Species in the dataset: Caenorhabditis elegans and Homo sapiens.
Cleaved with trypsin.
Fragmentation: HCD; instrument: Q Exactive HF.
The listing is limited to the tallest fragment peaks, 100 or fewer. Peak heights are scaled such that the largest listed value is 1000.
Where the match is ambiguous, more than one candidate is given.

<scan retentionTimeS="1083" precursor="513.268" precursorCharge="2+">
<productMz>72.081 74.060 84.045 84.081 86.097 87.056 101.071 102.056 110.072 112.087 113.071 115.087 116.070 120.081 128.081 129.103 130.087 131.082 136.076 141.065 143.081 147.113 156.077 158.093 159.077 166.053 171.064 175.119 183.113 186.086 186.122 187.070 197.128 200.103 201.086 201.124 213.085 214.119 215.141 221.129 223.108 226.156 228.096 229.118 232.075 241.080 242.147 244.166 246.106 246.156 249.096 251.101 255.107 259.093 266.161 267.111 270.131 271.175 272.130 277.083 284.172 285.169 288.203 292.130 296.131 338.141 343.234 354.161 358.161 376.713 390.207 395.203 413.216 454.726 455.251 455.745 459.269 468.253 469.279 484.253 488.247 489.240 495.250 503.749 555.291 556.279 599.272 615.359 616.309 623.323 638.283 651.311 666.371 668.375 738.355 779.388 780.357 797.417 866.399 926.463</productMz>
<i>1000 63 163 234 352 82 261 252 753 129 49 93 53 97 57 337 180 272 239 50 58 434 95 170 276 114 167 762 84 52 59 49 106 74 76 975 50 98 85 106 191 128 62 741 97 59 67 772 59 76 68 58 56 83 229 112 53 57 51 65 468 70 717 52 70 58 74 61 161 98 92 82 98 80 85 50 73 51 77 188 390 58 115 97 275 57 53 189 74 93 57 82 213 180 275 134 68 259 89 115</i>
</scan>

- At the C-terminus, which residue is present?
  Lysine (K).

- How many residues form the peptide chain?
  Residues: 9.

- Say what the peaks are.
  imm V: 72.081
imm E-H2O: 84.045
imm K-NH3: 84.081
imm L/I: 86.097
imm E: 102.056
imm H: 110.072
y1-H2O: 129.103
y1-NH3: 130.087
y1: 147.113
a2: 201.124
b2: 229.118
y2-H2O: 266.161
y2: 284.172
b3: 358.161
y7-H2O²⁺: 390.207
y3-H2O: 395.203
y3: 413.216
y8-H2O²⁺: 454.726
y4: 484.253
y5: 555.291
y6: 668.375
y7: 797.417
y8: 926.463

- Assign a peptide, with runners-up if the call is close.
  VEELAAEHK, 99%